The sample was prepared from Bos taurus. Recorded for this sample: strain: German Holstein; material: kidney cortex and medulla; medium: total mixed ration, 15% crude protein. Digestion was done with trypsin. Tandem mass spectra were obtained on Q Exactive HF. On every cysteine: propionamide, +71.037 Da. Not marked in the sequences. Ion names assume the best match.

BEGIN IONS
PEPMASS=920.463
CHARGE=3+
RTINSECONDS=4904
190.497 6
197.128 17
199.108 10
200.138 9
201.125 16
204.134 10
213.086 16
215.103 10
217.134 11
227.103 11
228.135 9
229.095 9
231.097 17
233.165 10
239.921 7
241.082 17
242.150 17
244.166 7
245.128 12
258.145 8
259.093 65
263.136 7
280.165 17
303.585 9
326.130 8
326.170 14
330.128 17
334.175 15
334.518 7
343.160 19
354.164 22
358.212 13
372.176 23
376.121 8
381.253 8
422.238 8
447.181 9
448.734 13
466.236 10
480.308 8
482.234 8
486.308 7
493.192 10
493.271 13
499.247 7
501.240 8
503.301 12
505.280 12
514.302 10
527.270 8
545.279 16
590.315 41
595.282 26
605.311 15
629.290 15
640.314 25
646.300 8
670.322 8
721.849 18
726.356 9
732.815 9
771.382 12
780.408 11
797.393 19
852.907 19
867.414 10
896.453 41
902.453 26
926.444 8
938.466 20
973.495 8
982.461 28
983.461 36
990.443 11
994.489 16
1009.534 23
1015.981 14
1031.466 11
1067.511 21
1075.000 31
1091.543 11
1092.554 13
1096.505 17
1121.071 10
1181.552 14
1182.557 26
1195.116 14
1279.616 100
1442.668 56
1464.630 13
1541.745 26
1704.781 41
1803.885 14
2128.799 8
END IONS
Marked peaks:
1182.557  y9
1279.616  y10
640.314  y10++
1442.668  y11
721.849  y11++
1541.745  y12
771.382  y12++
1704.781  y13
852.907  y13++
1803.885  y14
902.453  y14++
994.489  y16++
1092.554  y18++
1121.071  y19++
259.093  b2
372.176  b3
241.082  b2-H2O
354.164  b3-H2O
501.240  b4-H2O
231.097  a2
334.175  int. AVY
Top hit: EEIFGPVLAVYVYPDEEYKETLR (prob. 99%)
Modified residues: none
Molecular formula: C129H191N27O40
Calculated mass: 2758.3742 Da
Backbone bonds with an ion: 11 of 22
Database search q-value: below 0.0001
Source protein: Delta-1-pyrroline-5-carboxylate dehydrogenase, mitochondrial (ALDH4A1, A7YWE4)